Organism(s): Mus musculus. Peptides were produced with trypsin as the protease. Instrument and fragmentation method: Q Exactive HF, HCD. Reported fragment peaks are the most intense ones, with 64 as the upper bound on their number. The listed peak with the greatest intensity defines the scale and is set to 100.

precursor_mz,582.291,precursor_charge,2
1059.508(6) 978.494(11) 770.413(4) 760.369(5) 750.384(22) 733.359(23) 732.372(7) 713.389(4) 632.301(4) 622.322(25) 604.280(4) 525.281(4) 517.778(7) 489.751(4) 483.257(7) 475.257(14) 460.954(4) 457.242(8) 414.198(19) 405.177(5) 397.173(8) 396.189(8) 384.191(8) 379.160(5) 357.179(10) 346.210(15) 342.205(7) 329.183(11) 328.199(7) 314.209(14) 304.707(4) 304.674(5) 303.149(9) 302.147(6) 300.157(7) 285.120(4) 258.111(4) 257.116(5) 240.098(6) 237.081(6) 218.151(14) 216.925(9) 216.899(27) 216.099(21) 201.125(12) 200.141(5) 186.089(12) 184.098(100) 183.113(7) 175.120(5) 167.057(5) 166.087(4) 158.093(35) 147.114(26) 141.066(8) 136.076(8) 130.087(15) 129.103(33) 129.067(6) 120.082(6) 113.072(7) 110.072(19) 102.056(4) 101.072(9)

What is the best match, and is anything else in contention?
NAK(+100.02)QFEQAK
Posterior probability: 99%

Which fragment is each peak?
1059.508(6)[?] 978.494(11)[y7+] 770.413(4)[?] 760.369(5)[?] 750.384(22)[y6+] 733.359(23)[y6-NH3+] 732.372(7)[y6-H2O+] 713.389(4)[?] 632.301(4)[?] 622.322(25)[y5+] 604.280(4)[?] 525.281(4)[?] 517.778(7)[?] 489.751(4)[y7++] 483.257(7)[?] 475.257(14)[y4+] 460.954(4)[?] 457.242(8)[y4-H2O+] 414.198(19)[b3+] 405.177(5)[internal-QFE] 397.173(8)[b3-NH3+] 396.189(8)[b3-H2O+] 384.191(8)[?] 379.160(5)[?] 357.179(10)[internal-K(+100.02)Q] 346.210(15)[y3+] 342.205(7)[?] 329.183(11)[y3-NH3+] 328.199(7)[y3-H2O+] 314.209(14)[?] 304.707(4)[?] 304.674(5)[?] 303.149(9)[y5-NH3++] 302.147(6)[?] 300.157(7)[internal-AK(+100.02)] 285.120(4)[?] 258.111(4)[internal-EQ] 257.116(5)[?] 240.098(6)[internal-EQ-H2O] 237.081(6)[?] 218.151(14)[y2+] 216.925(9)[?] 216.899(27)[?] 216.099(21)[?] 201.125(12)[y2-NH3+] 200.141(5)[y2-H2O+] 186.089(12)[b2+] 184.098(100)[?] 183.113(7)[?] 175.120(5)[?] 167.057(5)[?] 166.087(4)[?] 158.093(35)[a2+] 147.114(26)[y1+] 141.066(8)[?] 136.076(8)[?] 130.087(15)[y1-NH3+] 129.103(33)[y1-H2O+] 129.067(6)[?] 120.082(6)[imm F] 113.072(7)[?] 110.072(19)[?] 102.056(4)[imm E] 101.072(9)[imm Q]

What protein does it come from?
Gamma-soluble NSF attachment protein (Napg, Q9CWZ7), residues 47 to 55.

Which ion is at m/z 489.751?
m/z 489.751 corresponds to y7++, i.e. the last 7 residues (KQFEQAK), charge 2+.

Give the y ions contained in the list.
y1, y2, y3, y4, y5, y6 and y7.